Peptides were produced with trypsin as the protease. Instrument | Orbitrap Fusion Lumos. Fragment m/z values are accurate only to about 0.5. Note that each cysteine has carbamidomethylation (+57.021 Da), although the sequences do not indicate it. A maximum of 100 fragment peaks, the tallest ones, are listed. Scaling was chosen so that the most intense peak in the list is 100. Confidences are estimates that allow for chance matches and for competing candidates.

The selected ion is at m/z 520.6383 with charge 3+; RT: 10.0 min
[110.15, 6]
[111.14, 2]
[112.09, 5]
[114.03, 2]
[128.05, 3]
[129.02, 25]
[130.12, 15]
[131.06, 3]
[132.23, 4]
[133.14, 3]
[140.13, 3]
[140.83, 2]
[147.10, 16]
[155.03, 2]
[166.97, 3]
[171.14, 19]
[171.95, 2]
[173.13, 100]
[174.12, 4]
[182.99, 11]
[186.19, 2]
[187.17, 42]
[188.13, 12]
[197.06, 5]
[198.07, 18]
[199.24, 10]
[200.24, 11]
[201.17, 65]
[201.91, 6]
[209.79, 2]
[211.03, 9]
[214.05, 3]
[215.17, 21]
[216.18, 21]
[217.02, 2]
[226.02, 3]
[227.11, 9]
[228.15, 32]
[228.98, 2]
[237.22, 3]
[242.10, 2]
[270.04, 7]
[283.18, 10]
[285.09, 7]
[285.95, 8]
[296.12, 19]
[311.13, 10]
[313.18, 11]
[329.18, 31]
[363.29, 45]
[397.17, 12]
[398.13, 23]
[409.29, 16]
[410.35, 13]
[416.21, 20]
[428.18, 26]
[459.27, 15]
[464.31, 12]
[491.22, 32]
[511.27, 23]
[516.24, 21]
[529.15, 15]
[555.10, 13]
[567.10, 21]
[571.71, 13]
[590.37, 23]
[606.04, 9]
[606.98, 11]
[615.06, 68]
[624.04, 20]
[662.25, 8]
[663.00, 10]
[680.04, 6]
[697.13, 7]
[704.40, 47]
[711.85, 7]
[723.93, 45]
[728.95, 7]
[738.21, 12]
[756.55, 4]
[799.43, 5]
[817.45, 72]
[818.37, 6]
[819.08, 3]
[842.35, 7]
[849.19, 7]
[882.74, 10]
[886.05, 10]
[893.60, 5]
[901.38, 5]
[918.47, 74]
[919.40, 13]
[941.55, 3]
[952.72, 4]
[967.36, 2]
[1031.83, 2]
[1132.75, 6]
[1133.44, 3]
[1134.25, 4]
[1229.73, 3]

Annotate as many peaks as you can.
y1 +K 147.10, y4 +KSE 491.22, y5 +V 590.37, y6 +N 704.40, y7 +L 817.45, y7++ 409.29, y8 +T 918.47, y9++ +L 516.24, y10 +T 1132.75, y10++ 567.10, y11++ +N 624.04, y13++ +SL 723.93, b2 +IS 201.17, b4 +LN 428.18, b5 +T 529.15, y1-H2O 129.02, y7-H2O 799.43, y11-H2O++ 615.06, b5-H2O 511.27, a2 173.13, b3-H2O or y5++ 296.12, y3 or b7-H2O++ 363.29, y7 isotope 818.37, y8 isotope 919.40

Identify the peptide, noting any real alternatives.
ISLNTLTLNVKSEK
Confidence in the match: 0.99

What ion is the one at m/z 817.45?
Peak m/z 817.45 -> y7: the last 7 residues (LNVKSEK), charge 1+.

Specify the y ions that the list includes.
y1, y4, y5, y6, y7, y8, y9, y10, y11 and y13.

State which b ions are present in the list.
b2, b4 and b5.